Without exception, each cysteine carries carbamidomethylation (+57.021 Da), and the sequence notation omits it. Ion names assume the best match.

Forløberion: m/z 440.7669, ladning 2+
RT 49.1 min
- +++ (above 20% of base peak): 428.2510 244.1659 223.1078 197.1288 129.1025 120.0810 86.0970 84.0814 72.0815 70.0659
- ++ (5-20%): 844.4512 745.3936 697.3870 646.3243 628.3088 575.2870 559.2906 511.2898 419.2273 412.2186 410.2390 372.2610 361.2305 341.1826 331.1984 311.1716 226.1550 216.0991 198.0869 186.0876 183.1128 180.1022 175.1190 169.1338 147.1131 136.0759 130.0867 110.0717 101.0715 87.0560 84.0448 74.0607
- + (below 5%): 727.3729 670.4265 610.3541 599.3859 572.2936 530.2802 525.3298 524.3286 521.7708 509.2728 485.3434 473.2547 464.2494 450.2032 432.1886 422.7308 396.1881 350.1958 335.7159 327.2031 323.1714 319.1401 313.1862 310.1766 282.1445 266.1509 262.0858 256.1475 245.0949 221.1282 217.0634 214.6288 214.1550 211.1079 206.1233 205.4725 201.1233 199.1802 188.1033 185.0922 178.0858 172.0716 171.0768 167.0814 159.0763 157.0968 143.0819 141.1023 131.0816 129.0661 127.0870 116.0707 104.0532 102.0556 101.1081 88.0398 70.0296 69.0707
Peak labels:
- y1 +K, 147.1131
- y2 +P, 244.1659
- y3 +K, 372.2610
- y4 +L, 485.3434
- y5 +N, 599.3859
- y6 +A, 670.4265
- y6++, 335.7159
- b2 +[Glu->pyro-Glu]-EV, 211.1079
- b3 +A, 282.1445
- b4 +N, 396.1881
- b5 +L, 509.2728
- y1-H2O, 129.1025
- y1-NH3, 130.0867
- y2-H2O, 226.1550
- y6-NH3++, 327.2031
- a1, 84.0448
- a2, 183.1128
- imm P, 70.0659
- imm V, 72.0815
- imm K-NH3, 84.0814
- imm L/I, 86.0970
- imm N, 87.0560
- imm K, 101.1081
- imm E, 102.0556
Candidate: [Glu->pyro-Glu]-EVANLKPK (70%)

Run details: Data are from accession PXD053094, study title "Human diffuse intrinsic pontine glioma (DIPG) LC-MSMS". In terms of species, the sample is from Homo sapiens. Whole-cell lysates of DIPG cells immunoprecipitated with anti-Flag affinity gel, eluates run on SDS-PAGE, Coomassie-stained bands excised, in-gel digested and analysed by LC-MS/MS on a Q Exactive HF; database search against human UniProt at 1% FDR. Conditions of this sample: material: anti-Flag immunoprecipitate from whole-cell lysate; extract: Flag affinity pull-down, SDS-PAGE gel bands. Proteolysis was carried out with trypsin. MS instrument: Q Exactive HF | fragmentation: HCD.